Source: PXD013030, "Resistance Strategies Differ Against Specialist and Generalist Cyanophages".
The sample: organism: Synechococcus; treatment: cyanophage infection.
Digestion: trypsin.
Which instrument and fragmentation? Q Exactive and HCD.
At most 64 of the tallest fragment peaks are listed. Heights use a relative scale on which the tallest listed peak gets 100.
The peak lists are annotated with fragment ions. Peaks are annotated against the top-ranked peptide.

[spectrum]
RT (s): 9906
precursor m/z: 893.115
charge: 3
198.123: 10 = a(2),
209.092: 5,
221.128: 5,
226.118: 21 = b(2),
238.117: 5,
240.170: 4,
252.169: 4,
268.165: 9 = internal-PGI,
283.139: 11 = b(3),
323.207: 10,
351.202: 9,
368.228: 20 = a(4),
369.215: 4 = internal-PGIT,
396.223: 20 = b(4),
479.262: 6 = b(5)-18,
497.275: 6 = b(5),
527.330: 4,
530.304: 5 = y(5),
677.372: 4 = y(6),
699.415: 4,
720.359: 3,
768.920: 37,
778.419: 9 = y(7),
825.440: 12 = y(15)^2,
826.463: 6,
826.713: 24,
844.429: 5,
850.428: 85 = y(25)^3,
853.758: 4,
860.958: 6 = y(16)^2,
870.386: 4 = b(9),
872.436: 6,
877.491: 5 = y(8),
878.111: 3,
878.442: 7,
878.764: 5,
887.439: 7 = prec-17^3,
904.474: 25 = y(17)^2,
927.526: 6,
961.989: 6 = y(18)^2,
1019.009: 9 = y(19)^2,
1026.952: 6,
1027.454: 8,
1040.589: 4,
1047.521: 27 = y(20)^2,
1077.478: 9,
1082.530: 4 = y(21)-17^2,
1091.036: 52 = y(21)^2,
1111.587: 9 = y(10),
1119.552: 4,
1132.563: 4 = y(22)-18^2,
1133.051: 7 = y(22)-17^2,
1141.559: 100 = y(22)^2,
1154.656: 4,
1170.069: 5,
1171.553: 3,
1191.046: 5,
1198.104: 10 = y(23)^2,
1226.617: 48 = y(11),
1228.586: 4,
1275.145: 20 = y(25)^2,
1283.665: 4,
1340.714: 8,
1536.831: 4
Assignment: [+57.0215]-APGITSGNDSAPLRGDAYVTFGLGQR
Certainty: likely
Neutral mass: 2676.323 Da